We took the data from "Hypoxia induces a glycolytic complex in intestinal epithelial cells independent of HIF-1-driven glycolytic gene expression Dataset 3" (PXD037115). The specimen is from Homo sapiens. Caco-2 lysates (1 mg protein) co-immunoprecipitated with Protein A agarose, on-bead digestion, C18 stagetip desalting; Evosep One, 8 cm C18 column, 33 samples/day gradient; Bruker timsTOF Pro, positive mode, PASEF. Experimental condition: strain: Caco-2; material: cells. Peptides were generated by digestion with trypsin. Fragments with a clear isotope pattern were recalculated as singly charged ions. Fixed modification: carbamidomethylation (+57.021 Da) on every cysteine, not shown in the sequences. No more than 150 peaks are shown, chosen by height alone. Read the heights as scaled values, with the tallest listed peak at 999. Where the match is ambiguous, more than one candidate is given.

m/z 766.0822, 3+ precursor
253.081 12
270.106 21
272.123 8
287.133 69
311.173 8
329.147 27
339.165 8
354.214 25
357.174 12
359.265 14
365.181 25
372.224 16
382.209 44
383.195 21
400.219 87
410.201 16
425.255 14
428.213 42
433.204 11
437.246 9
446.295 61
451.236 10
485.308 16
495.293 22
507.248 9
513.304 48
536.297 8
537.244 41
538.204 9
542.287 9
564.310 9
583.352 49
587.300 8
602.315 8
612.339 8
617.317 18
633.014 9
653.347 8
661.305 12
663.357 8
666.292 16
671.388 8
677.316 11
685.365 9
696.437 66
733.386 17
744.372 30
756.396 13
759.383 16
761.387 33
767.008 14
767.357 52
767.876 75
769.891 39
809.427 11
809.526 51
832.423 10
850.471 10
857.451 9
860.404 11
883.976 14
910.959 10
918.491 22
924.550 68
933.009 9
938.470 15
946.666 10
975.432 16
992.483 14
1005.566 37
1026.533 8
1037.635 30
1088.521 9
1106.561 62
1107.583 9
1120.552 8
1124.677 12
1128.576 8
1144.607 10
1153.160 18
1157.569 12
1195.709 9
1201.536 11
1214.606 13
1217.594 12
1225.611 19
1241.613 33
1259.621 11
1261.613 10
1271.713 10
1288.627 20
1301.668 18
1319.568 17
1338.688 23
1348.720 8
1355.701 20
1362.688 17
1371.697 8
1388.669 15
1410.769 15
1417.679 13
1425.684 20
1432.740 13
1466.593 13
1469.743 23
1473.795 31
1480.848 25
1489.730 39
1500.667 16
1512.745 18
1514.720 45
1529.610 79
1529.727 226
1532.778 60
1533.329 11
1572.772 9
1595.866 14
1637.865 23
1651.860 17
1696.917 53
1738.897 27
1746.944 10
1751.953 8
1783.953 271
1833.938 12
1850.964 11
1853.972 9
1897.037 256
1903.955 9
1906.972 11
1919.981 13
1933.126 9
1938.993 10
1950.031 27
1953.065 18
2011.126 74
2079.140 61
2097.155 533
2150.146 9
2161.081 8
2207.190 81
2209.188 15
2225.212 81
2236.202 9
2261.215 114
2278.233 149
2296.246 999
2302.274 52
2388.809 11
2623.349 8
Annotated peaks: y3 +IVK 359.27 | y4 +S 446.30 | y5 +H 583.35 | y6 +L 696.44 | y7 +I 809.53 | y8 +D 924.55 | y9 +I 1037.64 | y10 +S 1124.68 | y11 +A 1195.71 | y13 +RE 1480.85 | y14 +D 1595.87 | y15 +T 1696.92 | y16 +S 1783.95 | y17 +L 1897.04 | y18++ +L 1005.57 | y19 +S 2097.16 | y20 +Q 2225.21 | b3 +AQS 287.13 | b4 +L 400.22 | b5 +L 513.30 | b12 1259.62 | b14++ +ID 744.37 | b16++ +IL 857.45 | b17 +H 1850.96 | b20 +SIV 2150.15 | y16-NH3++ 883.98 | y19-H2O 2079.14 | y20-H2O 2207.19 | b3-NH3 270.11 | b4-H2O 382.21 | b4-NH3 383.20 | b5-H2O 495.29 | b12-H2O 1241.61 | b17-NH3 1833.94 | b18-H2O 1919.98 | a4 372.22 | a5 485.31 | precursor 2296.25
Peptide call: AQSLLSTDREASIDILHSIVK
Certainty: firm
PTMs: none
Formula: C99H170N28O34
Mass error: -8.1 ppm
Matched intensity: 57%
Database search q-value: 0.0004
Protein match: 26S proteasome non-ATPase regulatory subunit 11 (PSMD11, O00231)
Position in protein: 12-32
Protein's organism: Homo sapiens
Precursor neutral mass: 2295.225 Da
Residues whose order the peaks leave open: R9-E10, I19-V20